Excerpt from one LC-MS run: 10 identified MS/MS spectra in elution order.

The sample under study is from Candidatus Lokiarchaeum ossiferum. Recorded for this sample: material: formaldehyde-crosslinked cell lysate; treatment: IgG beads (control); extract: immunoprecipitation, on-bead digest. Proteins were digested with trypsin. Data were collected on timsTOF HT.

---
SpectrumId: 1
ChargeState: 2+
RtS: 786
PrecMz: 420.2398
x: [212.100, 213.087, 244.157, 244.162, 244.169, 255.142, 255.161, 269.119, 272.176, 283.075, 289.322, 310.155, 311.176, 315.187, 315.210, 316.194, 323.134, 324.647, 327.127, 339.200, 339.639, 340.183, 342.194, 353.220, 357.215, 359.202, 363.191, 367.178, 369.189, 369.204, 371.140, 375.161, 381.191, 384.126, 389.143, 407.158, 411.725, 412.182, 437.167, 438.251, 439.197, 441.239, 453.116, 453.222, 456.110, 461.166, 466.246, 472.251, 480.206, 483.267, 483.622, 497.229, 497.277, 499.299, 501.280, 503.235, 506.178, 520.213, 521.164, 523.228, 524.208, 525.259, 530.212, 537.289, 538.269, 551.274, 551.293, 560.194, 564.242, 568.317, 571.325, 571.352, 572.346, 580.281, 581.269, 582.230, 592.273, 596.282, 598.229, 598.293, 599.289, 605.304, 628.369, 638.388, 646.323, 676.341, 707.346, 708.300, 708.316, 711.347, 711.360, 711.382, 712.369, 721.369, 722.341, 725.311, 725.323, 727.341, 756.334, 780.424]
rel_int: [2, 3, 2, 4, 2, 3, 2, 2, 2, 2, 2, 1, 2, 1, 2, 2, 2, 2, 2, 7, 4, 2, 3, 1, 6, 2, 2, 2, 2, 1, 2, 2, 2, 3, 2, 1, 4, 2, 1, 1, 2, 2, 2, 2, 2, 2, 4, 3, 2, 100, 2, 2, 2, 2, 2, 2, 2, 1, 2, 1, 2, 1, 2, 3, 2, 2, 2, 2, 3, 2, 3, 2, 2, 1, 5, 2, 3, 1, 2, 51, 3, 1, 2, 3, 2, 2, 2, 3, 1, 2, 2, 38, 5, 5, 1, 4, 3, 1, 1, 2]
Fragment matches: {"y2": 272.176, "y4": 483.267, "y5": 598.293, "y6": 711.382, "b3": 357.215, "b5": 568.317, "y2-NH3": 255.142, "y3-NH3": 369.189, "y4-NH3": 466.246, "y5-H2O": 580.281, "y5-NH3": 581.269, "b3-H2O": 339.200, "b3-NH3": 340.183, "b5-NH3": 551.274, "p-NH3 2+": 411.725, "int(DP)": 213.087}
Call: KLDPNPR
Reliability: highly likely
Monoisotopic mass: 838.4661 Da
Error: -1.3 ppm
From protein: Glutamyl-tRNA(Gln) amidotransferase subunit D (gatD, A0ABY6HUC2)
Position in protein: 464-470
Neutral mass: 838.465 Da

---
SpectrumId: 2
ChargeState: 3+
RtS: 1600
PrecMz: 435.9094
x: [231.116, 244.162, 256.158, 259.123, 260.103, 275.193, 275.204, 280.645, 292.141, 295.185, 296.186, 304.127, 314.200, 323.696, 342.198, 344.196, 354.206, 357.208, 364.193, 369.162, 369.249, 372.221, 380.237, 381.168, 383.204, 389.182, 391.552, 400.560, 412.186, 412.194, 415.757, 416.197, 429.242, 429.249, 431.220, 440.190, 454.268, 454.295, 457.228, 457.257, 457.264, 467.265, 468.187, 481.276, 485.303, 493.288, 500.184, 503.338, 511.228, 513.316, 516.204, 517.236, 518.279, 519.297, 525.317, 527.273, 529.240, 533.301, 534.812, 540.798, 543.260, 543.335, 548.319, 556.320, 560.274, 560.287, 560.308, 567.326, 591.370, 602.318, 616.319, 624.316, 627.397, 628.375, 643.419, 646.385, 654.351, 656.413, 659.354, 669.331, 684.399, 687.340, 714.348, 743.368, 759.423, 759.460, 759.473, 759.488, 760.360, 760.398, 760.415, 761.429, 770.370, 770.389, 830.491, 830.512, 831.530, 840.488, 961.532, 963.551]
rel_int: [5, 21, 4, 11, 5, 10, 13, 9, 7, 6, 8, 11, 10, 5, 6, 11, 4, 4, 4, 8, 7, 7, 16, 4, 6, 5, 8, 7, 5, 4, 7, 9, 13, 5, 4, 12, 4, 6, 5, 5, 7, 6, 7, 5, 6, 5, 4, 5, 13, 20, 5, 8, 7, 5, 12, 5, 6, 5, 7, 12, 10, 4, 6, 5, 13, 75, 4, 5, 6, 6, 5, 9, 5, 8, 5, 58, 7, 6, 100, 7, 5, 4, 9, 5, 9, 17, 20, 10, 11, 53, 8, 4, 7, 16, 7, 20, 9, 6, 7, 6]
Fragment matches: {"y2": 275.204, "y5 2+": 295.185, "y6": 646.385, "y6 2+": 323.696, "y7": 759.473, "y7 2+": 380.237, "y8": 830.512, "y8 2+": 415.757, "y9 2+": 481.276, "y4-NH3": 485.303, "y6-H2O": 628.375, "b6-H2O": 529.240}
Call: ATTAMAIGSNIKK
Reliability: almost certain
Monoisotopic mass: 1304.7122 Da
Error: -4.5 ppm
From protein: Crotonobetainyl-CoA reductase (NEF87_003131, A0ABY6HW85)
Position in protein: 427-439
Neutral mass: 1304.706 Da

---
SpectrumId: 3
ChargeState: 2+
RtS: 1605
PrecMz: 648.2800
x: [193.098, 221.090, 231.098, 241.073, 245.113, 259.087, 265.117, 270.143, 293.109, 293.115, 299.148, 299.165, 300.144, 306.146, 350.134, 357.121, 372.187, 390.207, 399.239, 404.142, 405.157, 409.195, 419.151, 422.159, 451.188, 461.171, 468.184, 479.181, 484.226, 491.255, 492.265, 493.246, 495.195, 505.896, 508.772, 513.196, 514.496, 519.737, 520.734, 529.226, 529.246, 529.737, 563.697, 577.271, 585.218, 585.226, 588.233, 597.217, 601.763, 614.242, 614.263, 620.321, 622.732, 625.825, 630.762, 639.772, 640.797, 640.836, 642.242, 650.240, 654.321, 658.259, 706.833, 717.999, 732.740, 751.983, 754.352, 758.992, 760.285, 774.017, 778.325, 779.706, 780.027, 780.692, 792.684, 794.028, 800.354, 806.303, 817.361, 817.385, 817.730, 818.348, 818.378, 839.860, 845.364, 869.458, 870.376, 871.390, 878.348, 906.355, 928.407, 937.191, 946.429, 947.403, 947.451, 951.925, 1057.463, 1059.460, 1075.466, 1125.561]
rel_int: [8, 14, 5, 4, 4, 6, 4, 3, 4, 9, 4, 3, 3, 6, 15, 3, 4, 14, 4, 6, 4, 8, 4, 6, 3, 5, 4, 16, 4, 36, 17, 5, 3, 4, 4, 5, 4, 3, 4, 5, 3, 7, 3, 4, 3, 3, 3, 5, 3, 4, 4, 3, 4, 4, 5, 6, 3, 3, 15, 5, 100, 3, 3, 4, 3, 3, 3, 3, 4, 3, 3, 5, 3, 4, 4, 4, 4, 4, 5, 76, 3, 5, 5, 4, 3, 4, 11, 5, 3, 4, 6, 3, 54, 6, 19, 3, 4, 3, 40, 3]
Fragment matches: {"y3": 390.207, "y4": 491.255, "y5": 654.321, "y6": 817.385, "y6 2+": 409.195, "y7": 946.429, "y8": 1075.466, "b2": 221.090, "b3": 350.134, "b4": 479.181, "b5": 642.242, "b7": 906.355, "y6-NH3": 800.354, "y7-H2O": 928.407, "y8-H2O": 1057.463, "y8-H2O 2+": 529.226, "b4-H2O": 461.171, "a2": 193.098, "a5": 614.242, "p-NH3 2+": 639.772, "int(YT)": 265.117, "int(YE)": 293.115, "int(YEE)": 422.159, "int(YEEY)": 585.218}
Call: GYEEYYTQSR
Reliability: almost certain
Monoisotopic mass: 1294.5466 Da
Error: -0.9 ppm
From protein: CoB--CoM heterodisulfide reductase iron-sulfur subunit A (NEF87_004621, A0ABY6HYB2)
Position in protein: 232-241
Neutral mass: 1294.545 Da

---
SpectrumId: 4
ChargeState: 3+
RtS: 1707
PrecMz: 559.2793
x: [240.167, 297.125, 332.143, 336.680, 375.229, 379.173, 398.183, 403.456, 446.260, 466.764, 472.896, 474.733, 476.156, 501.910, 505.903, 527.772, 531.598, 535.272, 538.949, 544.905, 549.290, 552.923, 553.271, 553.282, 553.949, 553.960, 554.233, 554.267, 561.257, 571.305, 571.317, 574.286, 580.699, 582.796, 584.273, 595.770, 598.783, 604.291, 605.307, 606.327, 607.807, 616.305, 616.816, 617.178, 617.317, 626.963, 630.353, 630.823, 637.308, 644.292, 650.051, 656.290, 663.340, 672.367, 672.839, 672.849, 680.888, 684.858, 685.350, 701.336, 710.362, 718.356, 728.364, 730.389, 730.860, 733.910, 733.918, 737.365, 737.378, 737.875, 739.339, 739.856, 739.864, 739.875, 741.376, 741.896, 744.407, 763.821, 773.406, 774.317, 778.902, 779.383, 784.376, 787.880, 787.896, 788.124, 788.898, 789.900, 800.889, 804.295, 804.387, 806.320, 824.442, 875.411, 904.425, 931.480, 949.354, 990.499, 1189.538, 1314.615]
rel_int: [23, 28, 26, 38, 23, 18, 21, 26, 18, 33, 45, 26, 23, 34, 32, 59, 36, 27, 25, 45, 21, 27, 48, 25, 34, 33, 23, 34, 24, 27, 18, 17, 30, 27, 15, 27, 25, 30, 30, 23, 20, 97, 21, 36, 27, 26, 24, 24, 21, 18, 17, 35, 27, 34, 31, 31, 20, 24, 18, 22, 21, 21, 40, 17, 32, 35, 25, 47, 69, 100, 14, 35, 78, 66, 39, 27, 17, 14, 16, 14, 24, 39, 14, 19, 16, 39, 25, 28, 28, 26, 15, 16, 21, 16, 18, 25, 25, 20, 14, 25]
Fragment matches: {"y3": 375.229, "y6": 672.367, "y9": 931.480, "y11 2+": 616.305, "y12 2+": 672.849, "y13 2+": 737.365, "y14 2+": 787.896, "b3": 332.143, "y13-H2O 2+": 728.364, "y14-H2O 2+": 778.902, "y14-NH3 2+": 779.383, "p-H2O 3+": 553.282}
Call: TTEIYHTTGPEAISR
Reliability: highly likely
Monoisotopic mass: 1674.8213 Da
Error: -3.1 ppm
From protein: RmlD-like substrate binding domain-containing protein (NEF87_004321, A0ABY6HXE6)
Position in protein: 215-229
Neutral mass: 1674.816 Da

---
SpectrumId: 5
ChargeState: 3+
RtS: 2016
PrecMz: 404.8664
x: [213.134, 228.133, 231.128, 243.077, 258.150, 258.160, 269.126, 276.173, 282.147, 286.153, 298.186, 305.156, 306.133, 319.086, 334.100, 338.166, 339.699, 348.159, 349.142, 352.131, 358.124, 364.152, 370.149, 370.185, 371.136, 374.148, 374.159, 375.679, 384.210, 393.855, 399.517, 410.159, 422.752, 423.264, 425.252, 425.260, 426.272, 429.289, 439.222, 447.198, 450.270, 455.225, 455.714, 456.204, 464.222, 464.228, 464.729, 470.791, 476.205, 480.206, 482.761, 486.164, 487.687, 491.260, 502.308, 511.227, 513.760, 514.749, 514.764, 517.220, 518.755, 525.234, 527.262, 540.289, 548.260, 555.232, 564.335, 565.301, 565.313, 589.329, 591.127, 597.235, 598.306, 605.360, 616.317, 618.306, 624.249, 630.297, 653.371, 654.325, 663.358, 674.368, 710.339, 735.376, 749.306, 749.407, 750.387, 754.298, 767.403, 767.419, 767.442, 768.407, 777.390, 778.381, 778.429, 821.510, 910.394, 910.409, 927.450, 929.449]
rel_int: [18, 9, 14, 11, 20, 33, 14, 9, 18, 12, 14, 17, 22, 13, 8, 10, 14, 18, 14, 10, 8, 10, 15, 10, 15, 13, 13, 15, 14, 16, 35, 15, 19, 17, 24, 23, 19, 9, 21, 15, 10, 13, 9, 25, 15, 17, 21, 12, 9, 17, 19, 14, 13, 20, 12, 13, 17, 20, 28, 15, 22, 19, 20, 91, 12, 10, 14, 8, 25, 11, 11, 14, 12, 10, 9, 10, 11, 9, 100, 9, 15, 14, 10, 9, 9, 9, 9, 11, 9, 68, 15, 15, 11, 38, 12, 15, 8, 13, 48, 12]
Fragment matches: {"y3": 425.260, "y3 2+": 213.134, "y4": 540.289, "y5": 653.371, "y6": 767.419, "y6 2+": 384.210, "y7": 927.450, "y7 2+": 464.228, "y8 2+": 513.760, "b2": 286.153, "y6-H2O": 749.407, "y6-NH3": 750.387, "y7-NH3": 910.409, "y7-H2O 2+": 455.225, "y7-NH3 2+": 455.714, "b8-NH3 2+": 511.227, "a2": 258.160, "int(VC(+57.02)N)": 374.148}
Call: WVC(+57.02)NLDHIR
Reliability: almost certain
Monoisotopic mass: 1211.5870 Da
Error: -7.9 ppm
From protein: Asparagine--tRNA ligase (NEF87_004514, A0ABY6I088)
Position in protein: 411-419
Neutral mass: 1211.577 Da

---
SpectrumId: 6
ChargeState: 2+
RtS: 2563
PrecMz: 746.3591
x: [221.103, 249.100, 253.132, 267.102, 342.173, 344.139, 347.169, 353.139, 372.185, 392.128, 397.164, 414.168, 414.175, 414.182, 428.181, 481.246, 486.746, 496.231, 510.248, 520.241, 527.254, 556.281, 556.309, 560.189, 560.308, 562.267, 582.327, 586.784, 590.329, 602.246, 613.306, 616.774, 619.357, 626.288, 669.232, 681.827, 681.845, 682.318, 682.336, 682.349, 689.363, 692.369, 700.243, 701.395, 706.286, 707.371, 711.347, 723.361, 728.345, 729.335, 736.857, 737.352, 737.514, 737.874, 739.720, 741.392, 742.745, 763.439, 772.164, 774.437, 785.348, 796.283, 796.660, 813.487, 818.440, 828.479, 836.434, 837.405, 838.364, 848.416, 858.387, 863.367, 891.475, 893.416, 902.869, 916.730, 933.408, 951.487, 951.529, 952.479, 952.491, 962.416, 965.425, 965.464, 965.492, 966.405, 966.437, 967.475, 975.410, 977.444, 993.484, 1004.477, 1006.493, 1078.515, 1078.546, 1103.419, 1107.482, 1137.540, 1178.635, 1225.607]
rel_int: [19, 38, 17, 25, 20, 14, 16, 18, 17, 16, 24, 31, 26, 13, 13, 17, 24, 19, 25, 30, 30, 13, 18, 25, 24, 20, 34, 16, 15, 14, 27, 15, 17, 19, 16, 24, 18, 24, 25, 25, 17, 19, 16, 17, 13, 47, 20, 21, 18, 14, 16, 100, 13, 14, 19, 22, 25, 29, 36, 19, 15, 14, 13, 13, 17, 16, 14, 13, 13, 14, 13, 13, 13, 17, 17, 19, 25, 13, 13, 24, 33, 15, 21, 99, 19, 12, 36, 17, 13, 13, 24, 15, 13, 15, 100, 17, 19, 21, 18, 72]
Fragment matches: {"y5": 560.308, "y6": 707.371, "y8": 965.464, "y9": 1078.546, "y10": 1225.607, "y10 2+": 613.306, "y11 2+": 681.845, "b3": 414.175, "b4": 527.254, "b6": 785.348, "b10 2+": 616.774, "y6-H2O": 689.363, "b2-H2O": 249.100, "p-H2O 2+": 737.352, "y11 2+ 13C": 682.349}
Call: EHFIEEFGDQLK
Reliability: almost certain
Monoisotopic mass: 1490.7042 Da
Error: -0.3 ppm
From protein: Protein pelota homolog (pelA, A0ABY6HR52)
Position in protein: 210-221
Neutral mass: 1490.704 Da

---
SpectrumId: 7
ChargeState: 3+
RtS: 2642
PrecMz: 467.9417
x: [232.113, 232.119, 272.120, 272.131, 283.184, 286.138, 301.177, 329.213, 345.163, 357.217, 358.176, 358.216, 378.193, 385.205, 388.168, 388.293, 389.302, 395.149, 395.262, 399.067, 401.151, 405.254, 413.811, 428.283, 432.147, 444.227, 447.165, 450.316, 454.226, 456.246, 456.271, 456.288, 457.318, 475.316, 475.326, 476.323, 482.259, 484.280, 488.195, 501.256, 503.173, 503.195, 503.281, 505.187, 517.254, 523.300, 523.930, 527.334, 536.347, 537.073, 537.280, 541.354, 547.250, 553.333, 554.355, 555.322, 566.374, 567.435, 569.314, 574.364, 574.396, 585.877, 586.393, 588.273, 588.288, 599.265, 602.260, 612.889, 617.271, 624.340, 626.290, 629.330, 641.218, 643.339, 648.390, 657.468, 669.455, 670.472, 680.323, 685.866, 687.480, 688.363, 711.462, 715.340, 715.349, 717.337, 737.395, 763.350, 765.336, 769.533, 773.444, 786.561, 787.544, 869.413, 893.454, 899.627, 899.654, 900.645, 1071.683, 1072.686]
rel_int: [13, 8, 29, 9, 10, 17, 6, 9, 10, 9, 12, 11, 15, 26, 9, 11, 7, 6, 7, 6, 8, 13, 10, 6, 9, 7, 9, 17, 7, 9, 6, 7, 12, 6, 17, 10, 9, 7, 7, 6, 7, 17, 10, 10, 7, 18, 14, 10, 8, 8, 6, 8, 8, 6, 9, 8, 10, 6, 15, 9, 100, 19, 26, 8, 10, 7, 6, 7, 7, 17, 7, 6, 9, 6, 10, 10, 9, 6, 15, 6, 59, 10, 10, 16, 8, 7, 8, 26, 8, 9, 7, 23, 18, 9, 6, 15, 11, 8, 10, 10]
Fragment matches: {"y3": 388.293, "y4": 475.326, "y5": 574.396, "y6": 687.480, "y8": 899.627, "y8 2+": 450.316, "y10": 1071.683, "y10 2+": 536.347, "y11 2+": 585.877, "b4": 388.168, "b5": 503.195, "b7": 715.340, "y4-H2O": 457.318, "y10-H2O 2+": 527.334, "y10 13C": 1072.686}
Call: AC(+57.02)VGDLVIVSIKK
Reliability: almost certain
Monoisotopic mass: 1400.8061 Da
Error: -2.0 ppm
From protein: Large ribosomal subunit protein uL14 (rpl14, A0ABY6HUT2)
Position in protein: 57-69
Neutral mass: 1400.803 Da

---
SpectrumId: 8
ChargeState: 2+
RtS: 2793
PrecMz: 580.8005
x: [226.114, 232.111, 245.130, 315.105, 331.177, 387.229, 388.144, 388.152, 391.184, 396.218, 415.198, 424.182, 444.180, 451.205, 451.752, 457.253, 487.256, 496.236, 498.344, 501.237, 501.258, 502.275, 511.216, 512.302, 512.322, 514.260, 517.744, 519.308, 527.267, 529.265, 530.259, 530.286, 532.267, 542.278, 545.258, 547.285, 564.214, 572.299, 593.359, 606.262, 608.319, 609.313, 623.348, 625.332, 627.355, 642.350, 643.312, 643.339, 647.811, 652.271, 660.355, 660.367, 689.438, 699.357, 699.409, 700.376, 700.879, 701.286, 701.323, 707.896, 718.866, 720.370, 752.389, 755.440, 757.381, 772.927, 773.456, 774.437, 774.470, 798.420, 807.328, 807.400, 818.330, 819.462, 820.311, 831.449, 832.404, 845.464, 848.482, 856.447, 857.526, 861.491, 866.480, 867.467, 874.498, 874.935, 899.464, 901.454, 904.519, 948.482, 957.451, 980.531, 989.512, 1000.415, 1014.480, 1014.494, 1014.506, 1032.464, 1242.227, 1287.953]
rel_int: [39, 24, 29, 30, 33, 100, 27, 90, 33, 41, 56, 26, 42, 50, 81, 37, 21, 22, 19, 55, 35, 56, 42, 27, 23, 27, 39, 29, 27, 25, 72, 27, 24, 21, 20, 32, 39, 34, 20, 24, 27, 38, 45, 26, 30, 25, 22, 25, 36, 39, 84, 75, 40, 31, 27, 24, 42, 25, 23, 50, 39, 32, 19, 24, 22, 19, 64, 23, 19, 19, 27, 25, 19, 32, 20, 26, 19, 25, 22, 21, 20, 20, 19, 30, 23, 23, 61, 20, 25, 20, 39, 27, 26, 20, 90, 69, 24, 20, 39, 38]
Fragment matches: {"y3": 391.184, "y4": 547.285, "y5": 660.367, "y6": 773.456, "y6 2+": 387.229, "y7 2+": 451.752, "b3": 388.152, "b4": 501.237, "b7": 899.464, "b8": 1014.494, "y4-NH3": 530.259, "y5-NH3": 643.339, "y6-H2O": 755.440, "int(ELLR)": 512.322, "int(LRED)": 514.260}
Call: (-17.03)-QFELLREDK
Reliability: almost certain
Monoisotopic mass: 1159.5873 Da
Error: -0.8 ppm
From protein: Aminopeptidase (NEF87_003171, A0ABY6HTP2)
Position in protein: 658-666
Neutral mass: 1159.586 Da

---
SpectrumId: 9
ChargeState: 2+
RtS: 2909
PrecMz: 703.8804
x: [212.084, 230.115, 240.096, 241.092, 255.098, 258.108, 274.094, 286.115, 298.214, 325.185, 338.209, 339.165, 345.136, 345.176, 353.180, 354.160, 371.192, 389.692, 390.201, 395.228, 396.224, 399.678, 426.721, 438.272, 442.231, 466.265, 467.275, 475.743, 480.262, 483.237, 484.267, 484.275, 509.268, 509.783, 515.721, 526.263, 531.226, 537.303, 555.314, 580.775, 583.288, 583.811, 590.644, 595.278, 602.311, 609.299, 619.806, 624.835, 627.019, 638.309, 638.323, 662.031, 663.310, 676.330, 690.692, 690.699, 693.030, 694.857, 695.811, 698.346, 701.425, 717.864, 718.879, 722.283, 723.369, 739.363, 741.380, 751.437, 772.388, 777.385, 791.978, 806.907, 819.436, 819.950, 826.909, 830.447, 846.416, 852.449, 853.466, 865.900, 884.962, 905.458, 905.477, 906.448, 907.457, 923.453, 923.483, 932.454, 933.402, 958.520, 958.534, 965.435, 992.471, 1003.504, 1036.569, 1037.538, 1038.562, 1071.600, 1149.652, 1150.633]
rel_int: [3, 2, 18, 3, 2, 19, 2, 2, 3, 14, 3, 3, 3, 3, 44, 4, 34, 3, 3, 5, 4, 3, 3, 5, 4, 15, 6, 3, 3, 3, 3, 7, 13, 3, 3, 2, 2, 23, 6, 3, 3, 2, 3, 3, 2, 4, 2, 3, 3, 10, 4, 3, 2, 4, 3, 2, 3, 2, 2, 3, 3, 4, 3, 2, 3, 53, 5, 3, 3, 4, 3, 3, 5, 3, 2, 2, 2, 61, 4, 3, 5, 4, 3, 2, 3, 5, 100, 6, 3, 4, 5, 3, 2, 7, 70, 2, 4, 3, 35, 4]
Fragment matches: {"y3": 395.228, "y4": 509.268, "y5": 638.309, "y6": 739.363, "y7": 852.449, "y7 2+": 426.721, "y8": 923.483, "y9": 1036.569, "y10": 1149.652, "b2": 258.108, "b3": 371.192, "b4": 484.275, "b5": 555.314, "y8-H2O": 905.477, "y8-NH3": 906.448, "y9-H2O 2+": 509.783, "b2-H2O": 240.096, "b3-H2O": 353.180, "b3-NH3": 354.160, "b4-H2O": 466.265, "b5-H2O": 537.303, "b7-H2O": 751.437, "a2": 230.115, "int(IIA)": 298.214}
Call: EQIIALTENFTK
Reliability: almost certain
Monoisotopic mass: 1405.7453 Da
Error: +0.7 ppm
From protein: Acetate--CoA ligase [ADP-forming] I subunit alpha (NEF87_000598, A0ABY6HLY8)
Position in protein: 120-131
Neutral mass: 1405.746 Da

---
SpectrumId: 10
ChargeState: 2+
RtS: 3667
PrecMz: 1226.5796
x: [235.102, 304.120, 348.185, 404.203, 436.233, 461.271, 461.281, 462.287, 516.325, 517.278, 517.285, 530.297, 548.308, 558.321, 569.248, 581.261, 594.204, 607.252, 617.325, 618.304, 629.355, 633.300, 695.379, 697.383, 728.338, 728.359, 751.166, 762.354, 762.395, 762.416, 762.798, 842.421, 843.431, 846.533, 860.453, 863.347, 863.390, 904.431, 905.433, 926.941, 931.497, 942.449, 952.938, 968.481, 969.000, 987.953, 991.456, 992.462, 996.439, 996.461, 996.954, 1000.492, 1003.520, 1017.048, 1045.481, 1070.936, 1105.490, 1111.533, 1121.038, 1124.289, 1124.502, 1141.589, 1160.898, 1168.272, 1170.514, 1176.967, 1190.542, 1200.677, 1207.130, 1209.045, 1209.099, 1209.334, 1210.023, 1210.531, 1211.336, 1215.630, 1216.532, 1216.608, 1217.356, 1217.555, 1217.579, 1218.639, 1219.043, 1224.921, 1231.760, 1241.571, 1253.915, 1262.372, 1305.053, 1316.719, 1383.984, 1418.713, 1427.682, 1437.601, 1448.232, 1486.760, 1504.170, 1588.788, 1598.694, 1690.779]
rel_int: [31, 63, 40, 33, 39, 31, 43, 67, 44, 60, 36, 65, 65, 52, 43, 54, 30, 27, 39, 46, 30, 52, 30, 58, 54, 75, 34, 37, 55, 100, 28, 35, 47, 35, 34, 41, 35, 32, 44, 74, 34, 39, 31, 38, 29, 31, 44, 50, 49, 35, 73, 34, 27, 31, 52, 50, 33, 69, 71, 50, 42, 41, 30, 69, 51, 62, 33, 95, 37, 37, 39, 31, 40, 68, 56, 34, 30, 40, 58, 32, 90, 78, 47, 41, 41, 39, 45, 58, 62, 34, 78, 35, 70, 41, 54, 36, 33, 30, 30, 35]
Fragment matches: {"y5": 581.261, "y6": 728.338, "y10": 1190.542, "y15": 1690.779, "y17 2+": 952.938, "y18 2+": 996.439, "b4": 461.271, "b5": 548.308, "b7": 762.395, "y18-NH3 2+": 987.953, "b5-H2O": 530.297, "b6-H2O": 629.355, "p-H2O 2+": 1217.579}
Call: AYIISVDPAFANSNFNFYAGDR
Reliability: highly likely
Monoisotopic mass: 2451.1495 Da
Error: -2.0 ppm
From protein: KH and PIN-domain containing protein (NEF87_000660, A0ABY6HLX1)
Position in protein: 514-535
Neutral mass: 2451.145 Da